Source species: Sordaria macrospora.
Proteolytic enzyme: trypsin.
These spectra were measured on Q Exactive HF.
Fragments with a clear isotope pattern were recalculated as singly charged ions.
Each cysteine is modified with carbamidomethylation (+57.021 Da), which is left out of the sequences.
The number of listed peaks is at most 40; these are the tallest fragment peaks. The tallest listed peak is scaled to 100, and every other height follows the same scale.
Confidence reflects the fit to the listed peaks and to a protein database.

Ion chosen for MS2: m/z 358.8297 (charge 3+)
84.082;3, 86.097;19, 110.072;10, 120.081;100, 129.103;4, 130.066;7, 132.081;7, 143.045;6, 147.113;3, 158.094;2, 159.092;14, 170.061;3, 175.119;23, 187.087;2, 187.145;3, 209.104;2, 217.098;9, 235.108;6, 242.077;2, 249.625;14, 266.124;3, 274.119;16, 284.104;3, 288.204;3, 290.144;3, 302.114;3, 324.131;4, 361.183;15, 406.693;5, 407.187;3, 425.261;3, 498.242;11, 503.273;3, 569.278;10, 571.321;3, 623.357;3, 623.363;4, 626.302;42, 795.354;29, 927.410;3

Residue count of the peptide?
It has 9 residues.

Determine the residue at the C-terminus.
R = arginine.

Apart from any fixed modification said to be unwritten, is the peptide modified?
No, nothing to report.

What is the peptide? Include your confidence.
FDWGAHADR (confidence 0.99)

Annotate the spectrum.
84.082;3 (?), 86.097;19 (?), 110.072;10 (immonium H), 120.081;100 (immonium F), 129.103;4 (?), 130.066;7 (?), 132.081;7 (?), 143.045;6 (?), 147.113;3 (?), 158.094;2 (y1-17), 159.092;14 (immonium W), 170.061;3 (?), 175.119;23 (y1), 187.087;2 (?), 187.145;3 (?), 209.104;2 (internal AH), 217.098;9 (?), 235.108;6 (a2), 242.077;2 (?), 249.625;14 (y4^2), 266.124;3 (internal GAH), 274.119;16 (internal DW-28), 284.104;3 (?), 288.204;3 (?), 290.144;3 (y2), 302.114;3 (internal DW), 324.131;4 (internal HAD), 361.183;15 (y3), 406.693;5 (y7^2), 407.187;3 (?), 425.261;3 (?), 498.242;11 (y4), 503.273;3 (?), 569.278;10 (y5), 571.321;3 (?), 623.357;3 (?), 623.363;4 (?), 626.302;42 (y6), 795.354;29 (y7-17), 927.410;3 (y8)

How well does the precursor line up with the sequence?
The deviation from the calculated m/z of 358.8299 is -0.6 ppm.

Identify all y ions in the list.
y1, y2, y3, y4, y5, y6, y7 and y8.